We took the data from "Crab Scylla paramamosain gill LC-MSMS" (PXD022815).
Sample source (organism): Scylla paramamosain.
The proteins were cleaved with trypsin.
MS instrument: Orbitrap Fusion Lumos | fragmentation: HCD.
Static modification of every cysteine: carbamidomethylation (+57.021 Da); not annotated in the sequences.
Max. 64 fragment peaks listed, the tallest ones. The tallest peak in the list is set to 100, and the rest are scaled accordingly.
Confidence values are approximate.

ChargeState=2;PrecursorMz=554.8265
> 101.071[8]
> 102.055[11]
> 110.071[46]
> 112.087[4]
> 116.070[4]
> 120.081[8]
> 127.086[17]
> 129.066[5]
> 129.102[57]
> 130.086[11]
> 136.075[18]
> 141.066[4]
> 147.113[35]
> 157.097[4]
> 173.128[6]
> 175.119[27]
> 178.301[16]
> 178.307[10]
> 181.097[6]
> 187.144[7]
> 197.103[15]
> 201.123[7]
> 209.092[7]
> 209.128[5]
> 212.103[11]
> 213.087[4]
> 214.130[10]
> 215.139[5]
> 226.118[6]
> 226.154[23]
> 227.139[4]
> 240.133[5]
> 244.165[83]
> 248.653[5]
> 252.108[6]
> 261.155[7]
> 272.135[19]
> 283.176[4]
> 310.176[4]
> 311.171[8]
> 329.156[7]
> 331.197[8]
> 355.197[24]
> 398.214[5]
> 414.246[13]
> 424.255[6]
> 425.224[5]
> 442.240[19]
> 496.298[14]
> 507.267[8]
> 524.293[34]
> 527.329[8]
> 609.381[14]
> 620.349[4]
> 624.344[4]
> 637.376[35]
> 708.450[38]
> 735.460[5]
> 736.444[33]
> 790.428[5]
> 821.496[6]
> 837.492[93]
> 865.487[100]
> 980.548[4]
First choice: GRPNVIVEPK [99%]
Chemical formula: C49H85N15O14 | Calculated monoisotopic mass: 1107.6400 Da | Cleavages seen: 7 of 9 | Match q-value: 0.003 | Protein match: Basement membrane-specific heparan sulfate proteoglycan core protein (O3P69_003490, A0AAW0UMJ9) | Protein positions: 1109-1118 | Protein's organism: Scylla paramamosain | Residues whose order the peaks leave open: G1-R2, P3-N4
Marked peaks:
102.055: E immonium
112.087: R-NH3 immonium
129.102: y1-H2O
130.086: y1-NH3
147.113: y1
197.103: b2-NH3
214.130: b2
226.154: y2-H2O
227.139: y2-NH3
244.165: y2
311.171: PNV internal
355.197: y3-H2O
424.255: PNVI internal
425.224: b4
496.298: a5
507.267: b5-NH3
524.293: b5
609.381: a6
620.349: b6-NH3
637.376: b6
708.450: a7
736.444: b7
837.492: a8
865.487: b8